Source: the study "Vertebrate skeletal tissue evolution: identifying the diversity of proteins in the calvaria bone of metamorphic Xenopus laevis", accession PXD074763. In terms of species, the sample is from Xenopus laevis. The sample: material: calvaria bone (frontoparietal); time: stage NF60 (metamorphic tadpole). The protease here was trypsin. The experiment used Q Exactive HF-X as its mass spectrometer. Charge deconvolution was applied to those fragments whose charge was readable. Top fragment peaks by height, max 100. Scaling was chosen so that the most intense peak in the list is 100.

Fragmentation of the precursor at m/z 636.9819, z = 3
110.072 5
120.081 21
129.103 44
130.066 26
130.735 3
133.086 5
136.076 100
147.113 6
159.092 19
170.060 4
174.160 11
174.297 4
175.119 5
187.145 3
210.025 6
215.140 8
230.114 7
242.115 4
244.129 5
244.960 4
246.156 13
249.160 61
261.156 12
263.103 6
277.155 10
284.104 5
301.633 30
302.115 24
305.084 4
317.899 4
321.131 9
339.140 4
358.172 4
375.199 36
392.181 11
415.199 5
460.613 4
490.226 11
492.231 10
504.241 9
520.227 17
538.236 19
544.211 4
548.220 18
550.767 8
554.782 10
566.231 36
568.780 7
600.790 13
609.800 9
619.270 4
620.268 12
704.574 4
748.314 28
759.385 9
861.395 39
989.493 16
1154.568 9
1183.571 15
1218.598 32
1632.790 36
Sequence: YLDWITQKIEDEEAR, confident
Error: -1.4 ppm | Bond coverage: 11 of 14 | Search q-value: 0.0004 | Order taken from the database: Y1-L2, W4-I5, T6-Q7
What each peak is: y1 (175.119); y2 (246.156); y3 (375.199); y4 (504.241); y5 (619.270); y6 (748.314); y7 (861.395); y8 (989.493); y10 (1218.598); y10^2+ (609.800); y12^2+ (759.385); y13 (1632.790); b2 (277.155); b3 (392.181); y3-NH3 (358.172); y9-NH3^2+ (550.767); y10-H2O^2+ (600.790); a2 (249.160); int IT-CO (187.145); int IT (215.140); int TQ (230.114); int DW (302.115); int LDW (415.199); imm. Y (136.076); imm. W (159.092)